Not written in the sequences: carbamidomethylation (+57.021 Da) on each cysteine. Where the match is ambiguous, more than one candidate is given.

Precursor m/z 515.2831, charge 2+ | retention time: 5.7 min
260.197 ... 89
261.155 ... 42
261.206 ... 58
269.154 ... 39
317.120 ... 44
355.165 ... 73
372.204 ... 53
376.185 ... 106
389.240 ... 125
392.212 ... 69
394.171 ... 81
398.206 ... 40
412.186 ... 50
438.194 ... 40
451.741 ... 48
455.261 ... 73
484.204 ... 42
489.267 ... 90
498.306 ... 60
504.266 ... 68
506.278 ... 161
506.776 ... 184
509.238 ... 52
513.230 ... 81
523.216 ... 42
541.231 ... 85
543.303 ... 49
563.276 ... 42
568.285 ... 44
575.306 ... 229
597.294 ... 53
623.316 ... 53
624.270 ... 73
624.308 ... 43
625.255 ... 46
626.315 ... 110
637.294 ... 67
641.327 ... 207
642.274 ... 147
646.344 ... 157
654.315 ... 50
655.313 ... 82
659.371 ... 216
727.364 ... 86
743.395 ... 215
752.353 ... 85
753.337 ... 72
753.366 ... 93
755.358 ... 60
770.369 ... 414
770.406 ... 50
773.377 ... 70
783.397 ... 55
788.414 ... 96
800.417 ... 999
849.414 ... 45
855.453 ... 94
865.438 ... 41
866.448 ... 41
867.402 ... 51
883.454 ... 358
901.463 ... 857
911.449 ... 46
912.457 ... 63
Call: KTGPAADELK (99%)
Modified residues: none; Calculated monoisotopic mass: 1028.5502 Da; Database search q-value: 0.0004; Precursor neutral mass: 1028.552 Da; Order taken from the database: none
Labelled peaks: 260.197 is y2; 355.165 is int(PAAD); 372.204 is y7++; 389.240 is y3; 455.261 is b5; 484.204 is int(PAADE); 504.266 is y4; 506.278 is parent-H2O++; 506.776 is parent-H2O++ 13C; 575.306 is y5; 623.316 is b7-H2O; 641.327 is b7; 646.344 is y6; 743.395 is y7; 752.353 is b8-H2O; 753.337 is b8-NH3; 770.369 is b8; 783.397 is y8-NH3; 800.417 is y8; 855.453 is a9; 865.438 is b9-H2O; 866.448 is b9-H2O 13C; 883.454 is b9; 901.463 is y9

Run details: Sample source (organism): Adineta vaga. Recorded for this sample: material: whole animal soluble protein extract. The protease used was trypsin. Acquired on timsTOF Pro.